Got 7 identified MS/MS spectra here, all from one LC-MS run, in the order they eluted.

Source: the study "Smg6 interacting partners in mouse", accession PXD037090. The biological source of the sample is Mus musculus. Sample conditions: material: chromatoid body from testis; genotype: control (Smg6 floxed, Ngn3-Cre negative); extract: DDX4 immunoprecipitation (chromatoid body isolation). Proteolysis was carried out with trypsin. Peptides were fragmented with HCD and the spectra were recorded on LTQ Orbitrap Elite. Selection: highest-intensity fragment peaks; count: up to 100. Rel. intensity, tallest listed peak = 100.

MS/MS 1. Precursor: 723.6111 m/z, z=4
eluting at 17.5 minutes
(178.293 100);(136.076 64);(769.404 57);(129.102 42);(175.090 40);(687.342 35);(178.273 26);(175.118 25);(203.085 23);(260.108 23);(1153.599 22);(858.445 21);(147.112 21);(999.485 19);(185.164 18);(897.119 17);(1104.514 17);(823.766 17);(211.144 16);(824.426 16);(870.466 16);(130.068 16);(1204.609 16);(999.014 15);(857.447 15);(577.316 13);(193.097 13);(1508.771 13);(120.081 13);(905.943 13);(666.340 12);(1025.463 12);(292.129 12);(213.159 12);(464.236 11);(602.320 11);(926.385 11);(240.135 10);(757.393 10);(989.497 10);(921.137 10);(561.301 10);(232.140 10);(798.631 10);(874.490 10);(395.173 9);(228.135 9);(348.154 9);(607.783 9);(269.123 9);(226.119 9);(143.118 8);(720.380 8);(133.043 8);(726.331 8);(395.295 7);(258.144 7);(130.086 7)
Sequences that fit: {"MAGYYPLVHHTLGSQDTDSKIISTEK": "90%"}
Chemical formula: C127H199N33O42S
Calculated monoisotopic mass: 2890.4171 Da
Intensity explained: 43%
Source protein: 5'-nucleotidase domain-containing protein 1 (Nt5dc1, Q8C5P5)
Ions assigned: 147.112 [y1] | 464.236 [y4] | 577.316 [y5] | 561.301 [y10++] | 1508.771 [y14] | 999.014 [y18++] | 666.340 [y18+++] | 1153.599 [y21++] | 769.404 [y21+++] | 823.766 [y22+++] | 897.119 [y24+++] | 203.085 [b2] | 260.108 [b3] | 129.102 [y1-H2O] | 130.086 [y1-NH3] | 258.144 [y2-H2O] | 130.068 [y2-NH3++] | 175.090 [a2] | 292.129 [AGY internal] | 136.076 [immonium Y]

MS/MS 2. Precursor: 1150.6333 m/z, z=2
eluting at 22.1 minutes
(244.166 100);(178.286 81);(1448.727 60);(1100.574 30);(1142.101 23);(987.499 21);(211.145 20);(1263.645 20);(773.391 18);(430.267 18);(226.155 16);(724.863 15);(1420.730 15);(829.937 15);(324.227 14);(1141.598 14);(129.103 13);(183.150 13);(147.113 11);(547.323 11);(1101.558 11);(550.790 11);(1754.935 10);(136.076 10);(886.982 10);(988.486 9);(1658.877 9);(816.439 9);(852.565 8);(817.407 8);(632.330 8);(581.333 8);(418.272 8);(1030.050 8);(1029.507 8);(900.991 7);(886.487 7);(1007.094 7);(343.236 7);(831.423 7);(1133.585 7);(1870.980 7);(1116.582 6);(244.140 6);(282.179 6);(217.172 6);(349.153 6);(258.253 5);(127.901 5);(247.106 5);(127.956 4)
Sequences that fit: {"SRPSSASSGAVLYGQPLLVSVPK": "99%"}
Chemical formula: C102H170N28O32
Calculated monoisotopic mass: 2299.2536 Da
Intensity explained: 69%
Source protein: Ubiquitin carboxyl-terminal hydrolase 4 (Usp4, P35123)
Ions assigned: 147.113 [y1] | 244.166 [y2] | 343.236 [y3] | 430.267 [y4] | 852.565 [y8] | 244.140 [b2] | 987.499 [b11] | 1100.574 [b12] | 550.790 [b12++] | 1263.645 [b13] | 632.330 [b13++] | 1448.727 [b15] | 724.863 [b15++] | 773.391 [b16++] | 1658.877 [b17] | 829.937 [b17++] | 886.487 [b18++] | 1870.980 [b19] | 129.103 [y1-H2O] | 226.155 [y2-H2O] | 1754.935 [b18-NH3] | 1420.730 [a15] | 1142.101 [prec-NH3++] | 183.150 [PL-CO internal] | 211.145 [PL internal] | 324.227 [PLL internal] | 349.153 [YGQ internal] | 136.076 [immonium Y] | 886.982 [b18++ isotope]

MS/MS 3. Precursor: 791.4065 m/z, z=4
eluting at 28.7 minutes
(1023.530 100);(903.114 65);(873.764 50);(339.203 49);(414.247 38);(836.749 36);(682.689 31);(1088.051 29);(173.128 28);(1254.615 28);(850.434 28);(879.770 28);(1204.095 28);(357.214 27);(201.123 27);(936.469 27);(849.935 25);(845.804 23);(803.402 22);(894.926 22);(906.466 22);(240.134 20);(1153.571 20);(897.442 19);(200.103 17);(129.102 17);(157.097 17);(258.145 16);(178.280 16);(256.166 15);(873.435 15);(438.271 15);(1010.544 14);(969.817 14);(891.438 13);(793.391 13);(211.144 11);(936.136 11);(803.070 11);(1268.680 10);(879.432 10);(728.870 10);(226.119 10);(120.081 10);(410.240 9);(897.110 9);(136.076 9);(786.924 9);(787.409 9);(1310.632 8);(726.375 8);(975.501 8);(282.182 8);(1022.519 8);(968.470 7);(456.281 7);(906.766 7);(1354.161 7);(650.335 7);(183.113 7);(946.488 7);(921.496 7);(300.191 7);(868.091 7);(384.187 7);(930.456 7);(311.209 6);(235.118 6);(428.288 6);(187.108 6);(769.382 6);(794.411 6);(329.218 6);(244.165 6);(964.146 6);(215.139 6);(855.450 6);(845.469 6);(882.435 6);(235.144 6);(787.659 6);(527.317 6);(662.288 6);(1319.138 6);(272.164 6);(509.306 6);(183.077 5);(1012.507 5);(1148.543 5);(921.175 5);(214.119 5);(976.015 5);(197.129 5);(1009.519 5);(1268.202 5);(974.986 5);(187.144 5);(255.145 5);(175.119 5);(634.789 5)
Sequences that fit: {"VGVTVAQTTMEPHLLEAC(cam)VRDVLNDAAPR": "99%"}
Chemical formula: C134H224N40O44S2
Calculated monoisotopic mass: 3161.5962 Da
Intensity explained: 66%
Source protein: Glutamine--tRNA ligase (Qars1, Q8BML9)
Ions assigned: 175.119 [y1] | 414.247 [y4] | 728.870 [y13++] | 793.391 [y14++] | 849.935 [y15++] | 906.466 [y16++] | 650.335 [y17+++] | 1023.530 [y18++] | 682.689 [y18+++] | 1088.051 [y19++] | 1153.571 [y20++] | 769.382 [y20+++] | 1254.615 [y22++] | 836.749 [y22+++] | 879.432 [y23+++] | 1354.161 [y24++] | 903.114 [y24+++] | 936.136 [y25+++] | 969.817 [y26+++] | 157.097 [b2] | 256.166 [b3] | 357.214 [b4] | 456.281 [b5] | 527.317 [b6] | 1204.095 [b22++] | 803.070 [b22+++] | 255.145 [y2-NH3] | 339.203 [b4-H2O] | 438.271 [b5-H2O] | 509.306 [b6-H2O] | 129.102 [a2] | 329.218 [a4] | 428.288 [a5] | 173.128 [VT-CO internal] | 183.113 [VT-H2O internal] | 200.103 [AQ internal] | 201.123 [VT internal] | 235.118 [PH internal] | 240.134 [AAP internal] | 258.145 [GVT internal] | 282.182 [VTV-H2O internal] | 300.191 [VTV internal] | 803.402 [b22+++ isotope] | 850.434 [y15++ isotope] | 879.770 [y23+++ isotope] | 936.469 [y25+++ isotope]

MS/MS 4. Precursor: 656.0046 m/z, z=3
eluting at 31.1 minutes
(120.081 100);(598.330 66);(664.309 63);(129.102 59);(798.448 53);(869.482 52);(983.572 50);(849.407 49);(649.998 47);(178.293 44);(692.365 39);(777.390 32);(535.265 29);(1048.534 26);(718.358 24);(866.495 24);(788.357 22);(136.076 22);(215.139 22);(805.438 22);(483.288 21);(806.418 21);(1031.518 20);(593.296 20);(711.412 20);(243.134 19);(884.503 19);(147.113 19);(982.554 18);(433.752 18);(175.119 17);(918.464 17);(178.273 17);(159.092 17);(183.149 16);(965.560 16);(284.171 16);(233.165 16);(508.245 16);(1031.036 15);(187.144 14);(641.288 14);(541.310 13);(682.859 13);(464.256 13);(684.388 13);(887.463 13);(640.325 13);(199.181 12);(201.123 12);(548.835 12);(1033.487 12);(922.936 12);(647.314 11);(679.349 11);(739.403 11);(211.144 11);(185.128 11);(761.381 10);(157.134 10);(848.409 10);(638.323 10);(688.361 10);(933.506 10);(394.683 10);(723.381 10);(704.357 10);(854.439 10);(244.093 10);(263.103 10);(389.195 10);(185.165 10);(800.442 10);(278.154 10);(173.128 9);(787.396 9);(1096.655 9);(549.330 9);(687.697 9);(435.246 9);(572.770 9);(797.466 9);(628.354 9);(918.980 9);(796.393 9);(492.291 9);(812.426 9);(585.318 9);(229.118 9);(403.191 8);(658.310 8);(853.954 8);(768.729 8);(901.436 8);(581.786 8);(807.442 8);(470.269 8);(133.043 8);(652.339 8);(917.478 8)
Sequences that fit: {"QMNRQFIDQLVESVMK": "90%"}
Chemical formula: C84H140N24O26S2
Calculated monoisotopic mass: 1964.9812 Da
Intensity explained: 29%
Ions assigned: 147.113 [y1] | 278.154 [y2] | 464.256 [y4] | 593.296 [y5] | 692.365 [y6] | 805.438 [y7] | 933.506 [y8] | 1048.534 [y9] | 853.954 [y14++] | 658.310 [b5] | 403.191 [b6++] | 918.464 [b7] | 1033.487 [b8] | 129.102 [y1-H2O] | 1031.518 [y9-NH3] | 641.288 [b5-NH3] | 788.357 [b6-NH3] | 394.683 [b6-NH3++] | 901.436 [b7-NH3] | 508.245 [b8-H2O++] | 572.770 [b9-NH3++] | 649.998 [prec-H2O+++] | 120.081 [immonium F]

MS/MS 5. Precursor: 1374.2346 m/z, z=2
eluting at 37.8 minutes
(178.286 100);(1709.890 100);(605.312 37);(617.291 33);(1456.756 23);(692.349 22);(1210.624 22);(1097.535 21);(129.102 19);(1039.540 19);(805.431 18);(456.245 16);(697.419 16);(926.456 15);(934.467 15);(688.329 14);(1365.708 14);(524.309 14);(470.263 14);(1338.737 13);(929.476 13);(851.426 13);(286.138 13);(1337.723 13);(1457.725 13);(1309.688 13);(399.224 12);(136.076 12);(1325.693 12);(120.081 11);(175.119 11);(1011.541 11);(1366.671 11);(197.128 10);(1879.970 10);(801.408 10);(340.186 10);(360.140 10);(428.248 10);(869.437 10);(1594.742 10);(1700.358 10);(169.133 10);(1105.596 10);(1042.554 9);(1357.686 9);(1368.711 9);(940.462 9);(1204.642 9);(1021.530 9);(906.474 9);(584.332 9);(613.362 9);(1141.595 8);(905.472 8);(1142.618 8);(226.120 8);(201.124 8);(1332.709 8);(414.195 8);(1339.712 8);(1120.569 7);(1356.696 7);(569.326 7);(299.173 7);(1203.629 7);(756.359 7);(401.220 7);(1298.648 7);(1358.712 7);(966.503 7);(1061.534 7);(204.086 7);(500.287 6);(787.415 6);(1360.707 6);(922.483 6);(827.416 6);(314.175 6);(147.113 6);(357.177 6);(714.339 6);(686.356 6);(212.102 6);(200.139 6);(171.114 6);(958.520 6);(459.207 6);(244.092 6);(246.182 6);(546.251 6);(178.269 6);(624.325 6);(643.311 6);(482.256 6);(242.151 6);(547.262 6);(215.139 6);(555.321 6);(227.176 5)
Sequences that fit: {"VANGLLGDQGLPGVFVLYELSPMMVK": "99%"}
Chemical formula: C126H203N29O35S2
Calculated monoisotopic mass: 2746.4438 Da
Intensity explained: 38%
Source protein: Endoplasmic reticulum-Golgi intermediate compartment protein 3 (Ergic3, Q9CQE7)
Ions assigned: 147.113 [y1] | 246.182 [y2] | 605.312 [y5] | 692.349 [y6] | 805.431 [y7] | 934.467 [y8] | 1097.535 [y9] | 1210.624 [y10] | 1309.688 [y11] | 1456.756 [y12] | 1709.890 [y15] | 1879.970 [y17] | 1203.629 [y22++] | 171.114 [b2] | 129.102 [y1-H2O] | 787.415 [y7-H2O] | 851.426 [b9-NH3] | 1021.530 [b11-NH3] | 1365.708 [prec-NH3++] | 286.138 [LGD internal] | 299.173 [QGL internal] | 360.140 [PMM internal] | 399.224 [LLGD internal] | 401.220 [PGVF internal] | 414.195 [LGDQ internal] | 459.207 [PMMV internal] | 500.287 [PGVFV internal] | 120.081 [immonium F] | 136.076 [immonium Y]

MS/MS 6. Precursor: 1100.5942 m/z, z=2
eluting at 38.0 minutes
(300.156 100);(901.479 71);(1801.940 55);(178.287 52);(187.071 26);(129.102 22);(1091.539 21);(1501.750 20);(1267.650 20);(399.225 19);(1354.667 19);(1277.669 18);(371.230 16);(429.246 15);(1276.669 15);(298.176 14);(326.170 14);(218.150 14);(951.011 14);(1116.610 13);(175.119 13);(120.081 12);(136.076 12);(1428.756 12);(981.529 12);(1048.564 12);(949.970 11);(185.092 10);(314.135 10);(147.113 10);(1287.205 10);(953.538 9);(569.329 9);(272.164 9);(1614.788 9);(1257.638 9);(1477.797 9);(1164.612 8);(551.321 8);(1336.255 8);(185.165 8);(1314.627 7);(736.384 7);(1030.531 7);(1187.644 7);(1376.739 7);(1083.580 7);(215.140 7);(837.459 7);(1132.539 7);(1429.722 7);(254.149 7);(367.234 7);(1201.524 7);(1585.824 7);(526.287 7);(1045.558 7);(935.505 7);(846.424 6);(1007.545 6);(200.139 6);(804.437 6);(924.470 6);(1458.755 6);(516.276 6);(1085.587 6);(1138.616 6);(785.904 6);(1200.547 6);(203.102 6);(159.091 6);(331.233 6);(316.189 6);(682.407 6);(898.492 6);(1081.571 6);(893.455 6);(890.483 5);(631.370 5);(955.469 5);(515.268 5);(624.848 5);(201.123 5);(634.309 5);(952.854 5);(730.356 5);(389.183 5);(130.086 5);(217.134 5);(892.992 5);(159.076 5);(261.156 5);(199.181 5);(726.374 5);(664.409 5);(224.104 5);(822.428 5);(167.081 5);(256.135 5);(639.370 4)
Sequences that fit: {"GELVPLDTVLDMLRDAMLAK": "90%"}
Chemical formula: C96H166N24O30S2
Calculated monoisotopic mass: 2199.1643 Da
Intensity explained: 42%
Source protein: Adenylate kinase isoenzyme 1 (Ak1, Q9R0Y5)
Ions assigned: 147.113 [y1] | 218.150 [y2] | 331.233 [y3] | 804.437 [y7] | 1048.564 [y9] | 1276.669 [y11] | 1801.940 [y16] | 901.479 [y16++] | 951.011 [y17++] | 1007.545 [y18++] | 187.071 [b2] | 300.156 [b3] | 399.225 [b4] | 129.102 [y1-H2O] | 130.086 [y1-NH3] | 200.139 [y2-H2O] | 201.123 [y2-NH3] | 516.276 [y5-NH3] | 159.076 [a2] | 272.164 [a3] | 371.230 [a4] | 326.170 [PLD internal] | 526.287 [PLDTV internal] | 639.370 [PLDTVL internal] | 1277.669 [y11 isotope]

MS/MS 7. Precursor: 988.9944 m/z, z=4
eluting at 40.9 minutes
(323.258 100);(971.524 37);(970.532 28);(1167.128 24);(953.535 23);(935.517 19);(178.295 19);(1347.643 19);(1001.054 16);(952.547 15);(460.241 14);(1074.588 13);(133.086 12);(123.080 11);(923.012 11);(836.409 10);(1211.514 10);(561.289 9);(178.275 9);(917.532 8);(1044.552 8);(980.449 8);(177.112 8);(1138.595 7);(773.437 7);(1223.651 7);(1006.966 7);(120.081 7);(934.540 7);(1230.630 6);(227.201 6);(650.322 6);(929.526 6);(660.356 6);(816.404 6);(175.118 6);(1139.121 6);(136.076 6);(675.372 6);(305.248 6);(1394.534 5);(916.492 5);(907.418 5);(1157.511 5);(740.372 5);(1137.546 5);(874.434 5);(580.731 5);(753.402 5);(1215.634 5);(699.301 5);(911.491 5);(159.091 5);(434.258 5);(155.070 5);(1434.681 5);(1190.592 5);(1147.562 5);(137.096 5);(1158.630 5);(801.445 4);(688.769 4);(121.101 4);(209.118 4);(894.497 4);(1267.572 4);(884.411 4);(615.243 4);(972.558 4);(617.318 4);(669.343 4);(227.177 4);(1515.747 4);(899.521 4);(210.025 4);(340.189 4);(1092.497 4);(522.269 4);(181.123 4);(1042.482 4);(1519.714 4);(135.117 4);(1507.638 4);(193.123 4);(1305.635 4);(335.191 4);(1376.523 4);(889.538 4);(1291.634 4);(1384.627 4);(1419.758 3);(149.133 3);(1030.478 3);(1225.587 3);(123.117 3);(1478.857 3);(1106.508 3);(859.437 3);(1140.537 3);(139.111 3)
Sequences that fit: {"MTEAQEDGQSTSELIGQFGVGFYSAFLVADKVIVTSK": "90%"}
Chemical formula: C176H274N42O59S
Calculated monoisotopic mass: 3951.9452 Da
Intensity explained: 16%
Source protein: Endoplasmin (Hsp90b1, P08113)
Ions assigned: 335.191 [y3] | 434.258 [y4] | 889.538 [y8] | 894.497 [y16++] | 923.012 [y17++] | 972.558 [y18++] | 1001.054 [y19++] | 1074.588 [y20++] | 1167.128 [y22++] | 1223.651 [y23++] | 1394.534 [b13] | 1507.638 [b14] | 209.118 [y4-NH3++] | 1158.630 [y22-NH3++] | 1376.523 [b13-H2O] | 120.081 [immonium F] | 136.076 [immonium Y]